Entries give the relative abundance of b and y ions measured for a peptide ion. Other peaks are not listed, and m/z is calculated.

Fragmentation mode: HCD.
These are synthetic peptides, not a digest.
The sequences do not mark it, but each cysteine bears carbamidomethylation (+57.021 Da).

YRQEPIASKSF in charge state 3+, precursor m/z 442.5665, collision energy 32
166.086 4 y1
224.619 3 b3^2+
253.118 4 y2
270.145 1 y5^2+
289.140 10 b4^2+
320.172 21 b2
337.666 43 b5^2+
375.213 8 y7^2+
381.213 18 y3
394.208 1 b6^2+
448.230 32 b3
468.245 18 y4
539.282 48 y5
577.273 100 b4
580.807 1 b10^2+
652.366 6 y6
674.326 29 b5
749.419 3 y7
787.410 5 b6
858.447 1 b7

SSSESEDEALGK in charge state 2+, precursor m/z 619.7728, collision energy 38
147.113 26 y1
175.071 43 b2
204.134 95 y2
317.218 67 y3
388.255 51 y4
517.298 20 y5
632.325 38 y6
761.368 27 y7
848.400 100 y8
977.442 23 y9
1064.474 26 y10

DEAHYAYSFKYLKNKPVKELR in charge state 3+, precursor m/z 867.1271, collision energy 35
175.119 27 y1
245.077 26 b2
288.203 47 y2
316.114 4 b3
371.235 10 y6^2+
417.246 6 y3
435.282 2 y7^2+
453.173 64 b4
492.303 2 y8^2+
545.341 8 y4
556.351 8 y9^2+
612.893 5 y10^2+
616.236 27 b5
644.409 4 y5
687.273 22 b6
694.425 7 y11^2+
741.462 100 y6
744.843 2 b12^2+
758.472 6 y12^2+
808.891 2 b13^2+
832.006 3 y13^2+
850.337 9 b7
865.912 1 b14^2+
869.557 22 y7
875.522 7 y14^2+
929.960 2 b15^2+
937.369 4 b8
957.054 9 y15^2+
983.600 42 y8
992.573 23 y16^2+
1074.104 20 y17^2+
1084.437 4 b9
1111.695 25 y9
1142.634 2 y18^2+
1212.532 2 b10
1224.779 14 y10
1387.842 8 y11
1515.937 1 y12

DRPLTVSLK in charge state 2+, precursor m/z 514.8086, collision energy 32
147.113 62 y1
260.197 23 y2
272.135 17 b2
292.164 2 b5^2+
341.698 2 b6^2+
347.229 21 y3
379.245 8 y7^2+
385.214 11 b7^2+
441.756 3 b8^2+
446.297 4 y4
457.295 100 y8^2+
482.272 7 b4
547.345 4 y5
583.320 19 b5
660.429 1 y6
682.388 31 b6
757.482 26 y7
769.420 64 b7
882.504 47 b8

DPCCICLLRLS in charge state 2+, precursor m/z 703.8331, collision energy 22
213.087 5 b2
219.134 12 y2
373.118 16 b3
375.235 69 y3
488.319 23 y4
533.148 16 b4
594.770 100 b9^2+
597.793 42 y9^2+
601.403 14 y5
646.232 20 b5
646.320 24 y10^2+
651.312 91 b10^2+
761.434 47 y6
806.263 10 b6
874.518 19 y7
919.347 15 b7
1032.431 35 b8
1034.549 21 y8
1188.532 9 b9
1194.579 10 y9

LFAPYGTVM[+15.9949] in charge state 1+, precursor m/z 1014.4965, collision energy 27
166.053 7 y1
261.160 4 b2
265.122 8 y2
332.197 5 b3
366.169 3 y3
423.191 9 y4
429.250 2 b4
586.254 4 y5
592.313 4 b5
649.334 5 b6
683.307 100 y6
750.382 6 b7
754.344 26 y7
849.451 4 b8
901.412 1 y8

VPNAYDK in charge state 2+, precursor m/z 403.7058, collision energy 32
147.113 39 y1
197.128 11 b2
262.140 34 y2
311.171 1 b3
354.172 100 y6^2+
382.208 2 b4
425.203 35 y3
496.240 49 y4
610.283 90 y5
707.336 68 y6

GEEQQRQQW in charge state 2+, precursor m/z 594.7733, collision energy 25
187.071 71 b2
205.097 85 y1
333.156 32 y2
364.670 3 b6^2+
373.191 6 y5^2+
428.699 31 b7^2+
437.220 61 y6^2+
444.173 26 b4
461.214 16 y3
492.728 100 b8^2+
501.741 31 y7^2+
566.263 3 y8^2+
572.231 17 b5
617.315 53 y4
728.332 44 b6
745.374 47 y5
856.391 58 b7
873.433 28 y6
984.449 65 b8
1002.475 22 y7

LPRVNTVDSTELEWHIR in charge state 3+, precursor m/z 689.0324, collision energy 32
175.119 56 y1
211.144 14 b2
213.135 8 y3^2+
288.203 32 y2
290.682 3 b5^2+
306.174 11 y4^2+
341.206 16 b6^2+
367.245 5 b3
370.696 3 y5^2+
390.740 6 b7^2+
425.262 49 y3
427.238 16 y6^2+
448.253 30 b8^2+
491.759 11 y7^2+
491.769 11 b9^2+
542.283 8 y8^2+
580.357 18 b5
585.799 7 y9^2+
606.815 12 b11^2+
611.341 94 y4
643.312 4 y10^2+
681.404 62 b6
740.384 100 y5
780.473 29 b7
853.468 78 y6
889.447 7 b15^2+
895.500 54 b8
945.989 3 b16^2+
976.503 11 y16^2+
982.510 59 y7
982.532 59 b9
1083.558 28 y8
1083.579 28 b10
1170.590 15 y9
1212.622 31 b11
1285.617 32 y10
1454.749 8 b13

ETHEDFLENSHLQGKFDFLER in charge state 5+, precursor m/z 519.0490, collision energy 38
175.119 60 y1
304.162 20 y2
368.156 11 b3
417.246 36 y3
463.914 10 y11^3+
497.199 6 b4
506.267 7 y8^2+
564.314 100 y4
570.296 9 y9^2+
612.226 23 b5
626.838 16 y10^2+
679.341 78 y5
738.883 8 y12^2+
759.294 22 b6
795.905 4 y13^2+
826.409 80 y6
860.426 7 y14^2+
954.504 5 y7
1011.526 33 y8
1139.584 17 y9
1252.668 9 y10

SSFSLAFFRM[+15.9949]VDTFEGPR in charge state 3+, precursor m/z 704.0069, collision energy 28
175.071 17 b2
175.119 11 y1
272.172 6 y2
322.140 8 b3
329.193 8 y3
409.172 11 b4
458.236 4 y4
593.293 7 b6
612.296 11 y10^2+
685.830 26 y11^2+
706.352 12 y6
759.364 50 y12^2+
794.882 100 y13^2+
821.379 14 y7
851.424 53 y14^2+
894.941 83 y15^2+
968.475 38 y16^2+

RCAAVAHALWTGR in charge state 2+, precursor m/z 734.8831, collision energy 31
175.119 100 y1
232.140 28 y2
333.188 28 y3
383.693 47 b7^2+
419.211 89 b8^2+
475.753 87 b9^2+
519.267 30 y4
558.282 19 b5
568.793 37 b10^2+
647.827 22 b12^2+
656.833 44 y12^2+
703.389 81 y6
766.378 35 b7
837.415 21 b8
840.448 39 y7
911.485 57 y8
950.499 49 b9
1081.590 36 y10
1136.578 16 b10
1152.627 43 y11
1294.647 37 b12
1312.658 96 y12